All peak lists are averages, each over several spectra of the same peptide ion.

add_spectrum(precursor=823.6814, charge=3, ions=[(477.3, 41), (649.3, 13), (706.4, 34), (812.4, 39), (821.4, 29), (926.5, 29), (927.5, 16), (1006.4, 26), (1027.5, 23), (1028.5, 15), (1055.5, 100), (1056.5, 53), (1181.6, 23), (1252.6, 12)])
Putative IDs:
  NRPTNNDNEYASSANDGGDGSWK 0.90
Formula: C99H145N33O42 | Matched intensity: 89% | Cleavages seen: 8 of 22 | Order taken from the database: N1-D7, Y10-S13, A14-N15, G18-D19, G20-K23
Peak identities: 477.3 (y4); 649.3 (y6); 706.4 (y7); 812.4 (b7); 821.4 (y8); 926.5 (b8); 927.5 (b8 iso1); 1006.4 (y10); 1027.5 (a9); 1055.5 (b9); 1056.5 (b9 iso1)

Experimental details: Sample origin: Zea mays. Fragmented by HCD. MS2 resolution: low (0.5 m/z tolerance).